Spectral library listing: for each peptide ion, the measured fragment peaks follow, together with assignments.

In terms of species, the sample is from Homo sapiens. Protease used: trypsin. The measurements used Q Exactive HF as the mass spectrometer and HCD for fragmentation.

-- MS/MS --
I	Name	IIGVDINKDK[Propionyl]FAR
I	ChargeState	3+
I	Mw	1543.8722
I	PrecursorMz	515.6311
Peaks
m/z = 1164.569; I = 136
m/z = 1163.616; I = 170
m/z = 1162.643; I = 144; annotation = y9
m/z = 934.511; I = 607; annotation = y7
m/z = 917.493; I = 107; annotation = y7-17
m/z = 820.466; I = 206; annotation = y6
m/z = 786.508; I = 137
m/z = 724.358; I = 142
m/z = 716.396; I = 230; annotation = y12^2
m/z = 692.374; I = 372; annotation = y5
m/z = 686.459; I = 119
m/z = 672.406; I = 104
m/z = 659.861; I = 951; annotation = y11^2
m/z = 658.878; I = 146
m/z = 651.345; I = 132; annotation = y11-17^2
m/z = 623.351; I = 142
m/z = 587.839; I = 246
m/z = 581.818; I = 258; annotation = y9^2
m/z = 577.348; I = 255; annotation = y4
m/z = 552.325; I = 185
m/z = 524.304; I = 145; annotation = y8^2
m/z = 467.759; I = 237; annotation = y7^2
m/z = 393.227; I = 173; annotation = y3
m/z = 303.235; I = 211
m/z = 272.124; I = 481; annotation = GVD internal
m/z = 260.159; I = 131
m/z = 246.157; I = 137; annotation = y2
m/z = 231.097; I = 191
m/z = 227.175; I = 354; annotation = b2
m/z = 220.323; I = 126
m/z = 203.104; I = 118
m/z = 201.124; I = 234
m/z = 199.181; I = 1000; annotation = a2
m/z = 175.119; I = 187; annotation = y1
m/z = 157.134; I = 146
m/z = 157.098; I = 180; annotation = GV internal
m/z = 140.107; I = 681
m/z = 130.098; I = 137
m/z = 129.103; I = 426; annotation = GV-28 internal
m/z = 108.711; I = 132
Confidence in the match: 90%

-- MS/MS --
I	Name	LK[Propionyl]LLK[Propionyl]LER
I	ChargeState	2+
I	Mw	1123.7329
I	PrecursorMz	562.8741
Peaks
m/z = 1011.665; I = 97; annotation = y7
m/z = 912.500; I = 100
m/z = 829.534; I = 111
m/z = 827.534; I = 1000; annotation = y6
m/z = 714.453; I = 432; annotation = y5
m/z = 701.777; I = 87
m/z = 682.553; I = 93
m/z = 601.365; I = 126; annotation = y4
m/z = 417.249; I = 121; annotation = y3
m/z = 411.298; I = 201; annotation = b3
m/z = 362.742; I = 77
m/z = 303.257; I = 435
m/z = 303.214; I = 153
m/z = 298.213; I = 339; annotation = b2
m/z = 297.310; I = 86
m/z = 270.221; I = 87; annotation = a2
m/z = 193.252; I = 111
m/z = 184.449; I = 68
m/z = 175.119; I = 92; annotation = y1
m/z = 157.134; I = 67
m/z = 140.107; I = 642
m/z = 119.608; I = 78
m/z = 114.970; I = 68
m/z = 108.701; I = 83
m/z = 102.055; I = 68; annotation = imm(E)
m/z = 100.227; I = 77
m/z = 92.191; I = 70
m/z = 86.097; I = 632; annotation = imm(L/I)
m/z = 84.082; I = 212
m/z = 83.041; I = 78
Confidence in the match: 90%

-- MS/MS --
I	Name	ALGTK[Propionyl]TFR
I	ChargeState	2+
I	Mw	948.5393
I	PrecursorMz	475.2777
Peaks
m/z = 765.427; I = 889; annotation = y6
m/z = 747.425; I = 119; annotation = y6-18
m/z = 721.400; I = 48
m/z = 708.402; I = 97; annotation = y5
m/z = 688.403; I = 102
m/z = 623.831; I = 76
m/z = 607.359; I = 149; annotation = y4
m/z = 590.311; I = 62
m/z = 558.309; I = 96
m/z = 503.293; I = 56
m/z = 457.252; I = 44
m/z = 444.748; I = 44
m/z = 430.754; I = 87; annotation = y7-18^2
m/z = 423.235; I = 145; annotation = y3
m/z = 419.242; I = 53
m/z = 374.211; I = 185; annotation = y6-18^2
m/z = 354.706; I = 60; annotation = y5^2
m/z = 325.188; I = 46; annotation = b4-18
m/z = 322.188; I = 52; annotation = y2
m/z = 303.231; I = 56
m/z = 272.172; I = 136
m/z = 255.146; I = 441
m/z = 242.149; I = 52; annotation = b3
m/z = 217.137; I = 98
m/z = 216.992; I = 52
m/z = 185.129; I = 206; annotation = b2
m/z = 180.103; I = 132
m/z = 175.119; I = 337; annotation = y1
m/z = 169.134; I = 131
m/z = 158.093; I = 47; annotation = y1-17
m/z = 157.134; I = 958; annotation = a2
m/z = 147.113; I = 56
m/z = 141.102; I = 48
m/z = 140.107; I = 325
m/z = 129.102; I = 58
m/z = 86.097; I = 1000; annotation = imm(L/I)
m/z = 84.082; I = 186
m/z = 74.061; I = 56; annotation = imm(T)
m/z = 72.082; I = 87
m/z = 70.066; I = 264
Confidence in the match: 90%